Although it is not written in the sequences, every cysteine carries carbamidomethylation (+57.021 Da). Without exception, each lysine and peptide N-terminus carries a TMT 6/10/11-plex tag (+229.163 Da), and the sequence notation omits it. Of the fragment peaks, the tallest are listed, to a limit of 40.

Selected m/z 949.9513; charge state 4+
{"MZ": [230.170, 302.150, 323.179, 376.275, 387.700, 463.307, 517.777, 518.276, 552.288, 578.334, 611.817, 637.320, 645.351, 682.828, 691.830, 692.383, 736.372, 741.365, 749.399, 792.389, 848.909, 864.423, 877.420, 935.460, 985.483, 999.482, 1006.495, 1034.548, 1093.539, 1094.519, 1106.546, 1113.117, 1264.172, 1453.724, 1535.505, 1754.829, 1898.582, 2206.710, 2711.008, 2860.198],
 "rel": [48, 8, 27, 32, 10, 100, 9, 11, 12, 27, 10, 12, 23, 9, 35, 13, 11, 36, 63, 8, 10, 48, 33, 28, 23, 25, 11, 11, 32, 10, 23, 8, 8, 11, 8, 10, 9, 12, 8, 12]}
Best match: RGSDELFSTCVTNGPFIM(ox)SSNSASAAN(deam)GNDSK
How sure: 98%
Lower-ranked matches: none
Modifications: oxidation on M18 and deamidation on N27; Elemental formula: C151[13C]8H252N42[15N]2O59S2; Monoisotopic mass: 3795.7722 Da; Mass error: +1.0 ppm; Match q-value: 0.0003; Protein: Polypyrimidine tract-binding protein 1 (PTBP1, P26599); Position in protein: 14-45; Protein's organism: Homo sapiens; Neutral mass: 3795.776 Da; Order taken from the database: R1-D4, L6-F7, S8-T9, T12-N13, P15-F16, I17-A23
Assignments:
376.275  y1
463.307  y2
578.334  y3
692.383  y4
749.399  y5
864.423  y6
935.460  y7
1006.495  y8
1093.539  y9
645.351  b4
323.179  b4++
387.700  b5++
1034.548  b7
517.777  b7++
611.817  b9++
691.830  b10++
741.365  b11++
848.909  b13++
877.420  b14++
999.482  b16++
552.288  b8-H2O++
682.828  b10-H2O++
302.150  internal GPF
230.170  intact tag
518.276  b7++ isotope

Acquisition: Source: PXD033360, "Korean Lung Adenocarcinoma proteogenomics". Biological source: Homo sapiens. Experimental condition: material: lung tissue; clinical group: never-smoker lung adenocarcinoma without EGFR or ALK alteration; extract: tryptic peptides, high-pH reversed-phase fraction, global proteome; fraction: 12. Cleaved with trypsin. Instrument: Q Exactive; fragmentation: HCD.